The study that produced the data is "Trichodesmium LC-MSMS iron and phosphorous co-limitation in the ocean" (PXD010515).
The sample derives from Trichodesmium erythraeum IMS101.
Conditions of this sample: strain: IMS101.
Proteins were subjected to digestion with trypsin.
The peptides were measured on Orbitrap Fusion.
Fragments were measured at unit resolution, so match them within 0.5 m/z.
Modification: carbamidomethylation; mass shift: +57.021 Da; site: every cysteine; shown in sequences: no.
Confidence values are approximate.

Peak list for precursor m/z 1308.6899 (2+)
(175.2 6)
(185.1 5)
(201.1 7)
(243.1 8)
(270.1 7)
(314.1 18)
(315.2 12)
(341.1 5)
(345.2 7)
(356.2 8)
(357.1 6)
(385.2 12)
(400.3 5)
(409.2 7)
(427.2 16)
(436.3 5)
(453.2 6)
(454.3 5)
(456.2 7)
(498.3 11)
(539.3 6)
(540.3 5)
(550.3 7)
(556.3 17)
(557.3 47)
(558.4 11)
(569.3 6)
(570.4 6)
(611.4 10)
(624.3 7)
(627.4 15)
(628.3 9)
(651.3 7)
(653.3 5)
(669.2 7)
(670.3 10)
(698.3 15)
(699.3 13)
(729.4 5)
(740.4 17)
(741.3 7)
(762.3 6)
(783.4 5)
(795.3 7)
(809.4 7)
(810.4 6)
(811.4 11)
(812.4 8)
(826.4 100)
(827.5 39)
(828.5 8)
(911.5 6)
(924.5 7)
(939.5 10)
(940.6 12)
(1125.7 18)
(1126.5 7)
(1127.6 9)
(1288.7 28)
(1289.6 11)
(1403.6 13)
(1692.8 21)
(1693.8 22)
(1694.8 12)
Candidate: EILAELAAISTTDYGEIPGDLVGLR, probability 99%
Modifications: none
Intensity explained: 62%
Cleavages seen: 17 of 24
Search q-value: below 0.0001
Protein: OpcA protein (Tery_0685, Q118F2)
Species: Trichodesmium erythraeum
Order not fixed by the main ion series: E1-I2, S10-T12, G15-E16, G19-D20, L21-V22, G23-L24
Peak assignments:
| m/z | ion |
|---|---|
| 826.4 | y8 |
| 557.3 | y5 |
| 827.5 | y8 isotope |
| 1288.7 | y12 |
| 1693.8 | y16 isotope |
| 1692.8 | y16 |
| 1125.7 | y11 |
| 556.3 | b5 |
| 740.4 | b7 |
| 427.2 | b4 |
| 1403.6 | y13 |
| 558.4 | y5 isotope |
| 1289.6 | y12 isotope |
| 811.4 | b8 |
| 939.5 | y9 |
| 243.1 | b2 |
| 356.2 | b3 |
| 345.2 | y3 |
| 1126.5 | y11 isotope |
| 924.5 | b9 |
| 651.3 | b6-H2O |
| 409.2 | b4-H2O |
| 669.2 | b6 |
| 809.4 | y8-NH3 |
| 270.1 | y2-H2O |
| 741.3 | b7 isotope |
| 175.2 | y1 |
| 783.4 | a8 |
| 729.4 | y7 |